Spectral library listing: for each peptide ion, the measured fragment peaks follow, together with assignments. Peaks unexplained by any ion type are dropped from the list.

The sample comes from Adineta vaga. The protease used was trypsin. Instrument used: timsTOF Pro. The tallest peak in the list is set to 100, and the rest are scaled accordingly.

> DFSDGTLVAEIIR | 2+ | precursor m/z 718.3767
- 235.108/27 <a2>
- 263.100/7 <b2>
- 350.137/8 <b3>
- 401.289/8 <y3>
- 530.332/15 <y4>
- 601.369/99 <y5>
- 605.219/18 <b6-H2O>
- 700.437/100 <y6>
- 709.370/5 <parent-H2O++>
- 736.317/5 <b7>
- 813.520/83 <y7>
- 835.385/6 <b8>
- 914.571/31 <y8>
- 953.584/8 <y9-H2O>
- 971.588/51 <y9>
- 1068.605/18 <y10-H2O>
- 1086.613/38 <y10>
- 1155.633/13 <y11-H2O>
- 1173.647/53 <y11>
Reliability: firm, 99%

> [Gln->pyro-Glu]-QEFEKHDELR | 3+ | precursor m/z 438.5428
- 288.205/11 <y2>
- 399.220/5 <y6++>
- 417.248/18 <y3>
- 463.741/7 <y7++>
- 532.274/74 <y4>
- 651.326/3 <y5-H2O>
- 669.331/100 <y5>
- 797.429/12 <y6>
- 1055.533/4 <y8-H2O>
- 1073.537/27 <y8>
- 1184.573/9 <y9-H2O>
Reliability: firm, 99%

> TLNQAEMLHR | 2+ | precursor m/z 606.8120
- 556.306/25 <y4>
- 598.291/14 <parent-NH3++>
- 685.345/77 <y5>
- 756.381/100 <y6>
- 866.422/17 <y7-H2O>
- 884.440/46 <y7>
- 981.458/19 <y8-NH3>
- 998.481/75 <y8>
Reliability: firm, 99%

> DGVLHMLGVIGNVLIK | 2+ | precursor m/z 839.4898
- 272.125/1 <b3>
- 494.272/2 <a5>
- 522.269/4 <b5>
- 625.312/1 <a6>
- 643.415/2 <y6>
- 653.307/3 <b6>
- 756.495/3 <y7>
- 766.389/4 <b7>
- 781.977/2 <y15++>
- 782.478/2 <y15++ iso1>
- 912.589/5 <y9>
- 1025.670/4 <y10>
- 1035.564/2 <b10>
- 1156.711/2 <y11>
- 1206.633/2 <b12>
- 1293.774/6 <y12>
- 1305.698/6 <b13>
- 1406.860/4 <y13>
- 1418.788/2 <b14>
- 1677.974/100 <parent>
Reliability: firm, 99%

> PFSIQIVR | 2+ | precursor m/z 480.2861
- 274.188/2 <y2>
- 314.149/4 <b3-H2O>
- 329.183/3 <int. SIQ>
- 332.160/2 <b3>
- 442.269/3 <int. SIQI>
- 471.278/1 <parent-H2O++>
- 471.778/1 <parent-NH3++>
- 476.252/1 <int. FSIQ>
- 498.304/3 <y4-NH3>
- 515.331/18 <y4>
- 573.306/3 <b5>
- 628.415/22 <y5>
- 697.435/1 <y6-H2O>
- 698.419/1 <y6-NH3>
- 715.446/100 <y6>
- 844.502/9 <y7-H2O>
- 862.514/71 <y7>
Reliability: firm, 99%

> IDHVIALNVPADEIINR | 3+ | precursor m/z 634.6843
- 284.125/1 <int. PAD>
- 366.177/5 <b3>
- 402.248/3 <y3>
- 413.169/3 <int. PADE>
- 438.754/2 <b8++>
- 464.248/31 <y8++>
- 488.284/1 <b9++>
- 513.788/3 <y9++>
- 515.333/6 <y4>
- 526.253/1 <int. PADEI>
- 550.336/1 <a5>
- 578.331/9 <b5>
- 621.374/2 <a6>
- 626.366/1 <y5-H2O>
- 644.374/10 <y5>
- 649.368/23 <b6>
- 734.453/2 <a7>
- 759.398/16 <y6>
- 762.451/18 <b7>
- 812.430/1 <y7-H2O>
- 830.437/20 <y7>
- 848.501/5 <a8>
- 876.496/37 <b8>
- 909.476/1 <y8-H2O>
- 927.491/100 <y8>
- 947.567/2 <a9>
- 975.562/15 <b9>
Reliability: firm, 99%